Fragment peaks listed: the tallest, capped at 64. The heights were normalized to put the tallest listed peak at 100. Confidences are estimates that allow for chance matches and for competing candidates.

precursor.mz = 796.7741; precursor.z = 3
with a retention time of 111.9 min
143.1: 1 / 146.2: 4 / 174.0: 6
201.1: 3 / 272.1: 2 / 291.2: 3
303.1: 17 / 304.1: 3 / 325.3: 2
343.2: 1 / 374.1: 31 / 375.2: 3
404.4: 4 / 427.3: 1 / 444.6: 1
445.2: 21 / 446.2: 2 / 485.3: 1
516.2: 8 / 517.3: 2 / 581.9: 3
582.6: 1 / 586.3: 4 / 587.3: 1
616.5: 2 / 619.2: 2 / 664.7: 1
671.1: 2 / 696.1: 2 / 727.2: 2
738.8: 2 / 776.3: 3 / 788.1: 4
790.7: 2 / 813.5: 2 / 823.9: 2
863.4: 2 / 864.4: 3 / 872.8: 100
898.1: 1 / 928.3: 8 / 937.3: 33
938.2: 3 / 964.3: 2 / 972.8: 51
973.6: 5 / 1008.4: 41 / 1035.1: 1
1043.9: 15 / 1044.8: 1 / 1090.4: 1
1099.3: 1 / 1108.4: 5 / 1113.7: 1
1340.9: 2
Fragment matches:
872.8,y17²⁺
972.8,y19²⁺
1008.4,y20²⁺ or b10-H2O
937.3,y18²⁺
374.1,b3
445.2,b4
303.1,b2
1043.9,y21²⁺
516.2,b5
928.3,y18-H2O²⁺
174.0,b1
1108.4,y22²⁺
404.4,y4
291.2,y3
375.2,b3+i
446.2,b4+i
823.9,y16²⁺
863.4,y17-H2O²⁺
790.7,precursor-H2O³⁺
517.3,b5+i
Top candidate: (+42.01)-MEAAAEPGNLAGVRHIILVLSGK - 99%
Mods: acetylation on the N-terminus | Formula: C105H178N30O31S | Calculated mass: 2387.2995 Da | Share of listed intensity explained: 83% | Protein: Cytosolic Fe-S cluster assembly factor NUBP2 (NUBP2, Q9Y5Y2) | Position in protein: 1-23 | Residues whose order the peaks leave open: G8-V19, S21-K23

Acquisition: The material is from Homo sapiens. Recorded for this sample: strain: MDA-MB-231; material: cell lysate; treatment: plated on fibrillar type I collagen; time: 90 min on collagen; extract: anti-GFP immunoprecipitation (GFP-Trap), on-bead digest. For digestion, trypsin was used. Measured on Orbitrap Fusion (HCD). Low-resolution MS/MS; allow 0.5 m/z on fragment masses.